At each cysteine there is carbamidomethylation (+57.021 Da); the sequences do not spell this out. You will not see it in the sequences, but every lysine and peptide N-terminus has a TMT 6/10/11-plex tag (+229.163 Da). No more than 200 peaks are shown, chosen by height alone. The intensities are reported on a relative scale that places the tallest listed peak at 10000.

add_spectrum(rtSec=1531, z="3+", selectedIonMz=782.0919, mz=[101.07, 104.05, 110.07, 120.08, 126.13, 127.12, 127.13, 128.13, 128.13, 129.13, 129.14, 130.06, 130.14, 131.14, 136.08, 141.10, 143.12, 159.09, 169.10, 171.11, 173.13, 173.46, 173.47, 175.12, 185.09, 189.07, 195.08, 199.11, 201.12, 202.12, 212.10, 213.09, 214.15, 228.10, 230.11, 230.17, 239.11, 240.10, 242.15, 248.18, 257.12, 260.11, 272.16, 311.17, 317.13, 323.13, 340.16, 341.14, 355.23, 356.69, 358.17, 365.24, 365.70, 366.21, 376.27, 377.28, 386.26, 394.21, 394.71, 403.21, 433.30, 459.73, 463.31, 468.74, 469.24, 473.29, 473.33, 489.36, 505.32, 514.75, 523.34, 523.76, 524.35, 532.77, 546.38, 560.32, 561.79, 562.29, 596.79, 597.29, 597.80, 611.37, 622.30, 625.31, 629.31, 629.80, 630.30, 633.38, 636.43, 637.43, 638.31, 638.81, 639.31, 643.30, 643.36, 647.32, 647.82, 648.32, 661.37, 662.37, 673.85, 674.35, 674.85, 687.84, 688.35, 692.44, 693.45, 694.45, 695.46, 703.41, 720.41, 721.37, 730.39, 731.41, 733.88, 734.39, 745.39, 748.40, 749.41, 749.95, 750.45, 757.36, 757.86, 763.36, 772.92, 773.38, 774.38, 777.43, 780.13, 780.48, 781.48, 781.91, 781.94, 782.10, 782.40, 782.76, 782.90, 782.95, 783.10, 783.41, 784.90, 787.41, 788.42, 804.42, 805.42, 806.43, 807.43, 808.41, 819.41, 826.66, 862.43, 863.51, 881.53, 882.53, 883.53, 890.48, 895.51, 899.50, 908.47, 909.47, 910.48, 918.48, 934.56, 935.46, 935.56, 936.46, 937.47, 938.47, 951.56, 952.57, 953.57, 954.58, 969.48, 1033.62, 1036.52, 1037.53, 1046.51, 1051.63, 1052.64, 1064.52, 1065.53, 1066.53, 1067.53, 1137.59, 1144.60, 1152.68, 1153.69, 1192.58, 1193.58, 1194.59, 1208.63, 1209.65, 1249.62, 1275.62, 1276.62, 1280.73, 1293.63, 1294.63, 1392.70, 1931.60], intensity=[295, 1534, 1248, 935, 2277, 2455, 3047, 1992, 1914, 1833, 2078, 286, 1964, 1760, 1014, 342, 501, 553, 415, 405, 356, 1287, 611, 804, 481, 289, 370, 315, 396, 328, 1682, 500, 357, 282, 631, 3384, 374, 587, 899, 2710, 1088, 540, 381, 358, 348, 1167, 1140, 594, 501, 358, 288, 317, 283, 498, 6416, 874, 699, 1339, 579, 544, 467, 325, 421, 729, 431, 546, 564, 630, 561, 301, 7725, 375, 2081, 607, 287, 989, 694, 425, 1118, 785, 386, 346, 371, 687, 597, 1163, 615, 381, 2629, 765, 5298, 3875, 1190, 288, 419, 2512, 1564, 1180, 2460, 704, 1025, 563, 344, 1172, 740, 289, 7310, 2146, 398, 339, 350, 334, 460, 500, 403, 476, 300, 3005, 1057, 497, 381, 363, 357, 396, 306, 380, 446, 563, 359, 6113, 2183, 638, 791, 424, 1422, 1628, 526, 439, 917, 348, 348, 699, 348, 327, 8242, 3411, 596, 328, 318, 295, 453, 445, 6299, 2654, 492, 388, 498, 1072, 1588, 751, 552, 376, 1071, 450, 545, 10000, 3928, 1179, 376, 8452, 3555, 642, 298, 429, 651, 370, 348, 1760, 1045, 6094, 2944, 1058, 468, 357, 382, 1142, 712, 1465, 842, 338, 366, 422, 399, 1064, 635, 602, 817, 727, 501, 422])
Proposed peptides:
1) GVSSTSGMQQTVATSGLFK (very strong)
Mods: only the fixed ones | Chemical formula: C95[13C]8H172N24[15N]2O33S | Calculated monoisotopic mass: 2343.2510 Da | Protein's organism: Chaetomium thermophilum | Observed mass: 2343.254 Da | Stretches of unproven order: G1-V2
Peak identities:
936.46 b8
952.57 y7
805.42 b7
523.34 y2
693.45 y4
376.27 y1
881.53 y6
780.48 y5
1064.52 b9
937.47 b8 isotope
953.57 y7 isotope
806.43 b7 isotope
230.17 tag ion
127.13 reporter ion
748.40 b6
1065.53 b9 isotope
882.53 y6 isotope
636.43 y3
661.37 b5
127.12 reporter ion
126.13 reporter ion
781.48 y5 isotope
694.45 y4 isotope
524.35 y2 isotope
129.14 reporter ion
128.13 reporter ion
130.14 reporter ion
128.13 reporter ion
129.13 reporter ion
131.14 reporter ion
1051.63 y8
212.10 int(QT-H2O)
908.47 a8
104.05 imm M
1192.58 b10
938.47 b8 2nd isotope
1152.68 y9
340.16 int(QQT-H2O)
257.12 int(QQ)
934.56 y7-H2O
1275.62 b11-H2O
1066.53 b9 2nd isotope
749.41 b6 isotope
1052.64 y8 isotope
560.32 b4
120.08 imm F
377.28 y1 isotope
1193.58 b10 isotope
1293.63 b11
637.43 y3 isotope
909.47 a8 isotope
1294.63 b11 isotope
1153.69 y9 isotope
662.37 b5 isotope
386.26 b2
787.41 b7-H2O
1036.52 a9
954.58 y7 2nd isotope
1276.62 b11-H2O isotope
230.11 int(QT)
1280.73 y10
807.43 b7 2nd isotope
777.43 a7
910.48 a8 2nd isotope
473.29 b3
935.56 y7-H2O isotope
260.11 int(MQ)
1392.70 b12
143.12 int(VA-CO)
883.53 y6 2nd isotope
1067.53 b9 3rd isotope
730.39 b6-H2O
863.51 y6-H2O
1033.62 y8-H2O
643.36 b5-H2O
171.11 int(VA)
695.46 y4 2nd isotope
201.12 int(TV)
272.16 int(TVA)
633.38 a5
1037.53 a9 isotope
173.13 int(TV-CO)
720.41 a6
317.13 int(GMQ)
788.42 b7-H2O isotope
1046.51 b9-H2O
1194.59 b10 2nd isotope
202.12 int(QT-CO)
101.07 imm Q
189.07 int(GM)
358.17 int(QQT)

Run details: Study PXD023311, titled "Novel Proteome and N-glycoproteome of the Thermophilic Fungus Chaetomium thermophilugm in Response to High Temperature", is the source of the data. The material is from Thermochaetoides thermophila. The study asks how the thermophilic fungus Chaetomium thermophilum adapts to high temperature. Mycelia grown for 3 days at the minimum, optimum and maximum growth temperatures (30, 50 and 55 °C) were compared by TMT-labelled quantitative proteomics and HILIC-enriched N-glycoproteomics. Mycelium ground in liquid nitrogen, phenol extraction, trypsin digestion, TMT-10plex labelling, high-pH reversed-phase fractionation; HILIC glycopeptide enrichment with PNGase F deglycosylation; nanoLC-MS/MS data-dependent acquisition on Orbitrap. The sample: strain: CGMCC 3.17990; material: mycelium; medium: CCM medium; time: 3 days growth; temperature: 30, 50 and 55 °C mixed in one TMT set; fraction: 5. Digest: trypsin. Tandem mass spectra were obtained on Q Exactive Plus by means of HCD fragmentation.